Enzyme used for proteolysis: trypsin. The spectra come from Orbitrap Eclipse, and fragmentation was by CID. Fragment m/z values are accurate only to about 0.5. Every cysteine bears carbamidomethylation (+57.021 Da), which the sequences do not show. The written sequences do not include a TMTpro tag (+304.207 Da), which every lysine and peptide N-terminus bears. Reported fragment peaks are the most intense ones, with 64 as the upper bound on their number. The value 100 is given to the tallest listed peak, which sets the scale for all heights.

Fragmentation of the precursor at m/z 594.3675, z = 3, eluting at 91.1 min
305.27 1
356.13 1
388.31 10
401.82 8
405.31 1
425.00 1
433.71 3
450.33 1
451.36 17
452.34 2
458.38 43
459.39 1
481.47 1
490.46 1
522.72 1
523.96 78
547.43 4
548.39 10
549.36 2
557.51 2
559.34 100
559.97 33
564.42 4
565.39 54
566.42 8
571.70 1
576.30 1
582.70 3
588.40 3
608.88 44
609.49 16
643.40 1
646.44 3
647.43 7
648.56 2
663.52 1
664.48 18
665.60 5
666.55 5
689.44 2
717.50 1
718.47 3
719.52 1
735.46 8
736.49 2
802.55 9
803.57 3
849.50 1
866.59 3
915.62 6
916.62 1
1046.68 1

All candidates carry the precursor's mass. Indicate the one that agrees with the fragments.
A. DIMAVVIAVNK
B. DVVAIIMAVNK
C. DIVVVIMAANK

DVVAIIMAVNK, candidate B. Totals of matched b and y ions: 8 for A, 12 for B and 2 for C.

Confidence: 0.99
Annotation: b5++ (401.82) | y5++ (433.71) | y1+ (451.36) | y1+ M+1 (452.34) | b6++ (458.38) | b7++ (523.96) | y2-NH3+ (548.39) | y2-NH3+ M+1 (549.36) | b8++ (559.34) | y2+ (565.39) | y2+ M+1 (566.42) | precursor-H2O+++ (588.40) | b9++ (608.88) | y3-H2O+ (646.44) | y3-NH3+ (647.43) | y3-NH3+ M+1 (648.56) | y3+ (664.48) | y3+ M+1 (665.60) | y4-NH3+ (718.47) | y4-NH3+ M+1 (719.52) | y4+ (735.46) | y4+ M+1 (736.49) | b5+ (802.55) | b5+ M+1 (803.57) | y5+ (866.59) | b6+ (915.62) | b6+ M+1 (916.62) | b7+ (1046.68)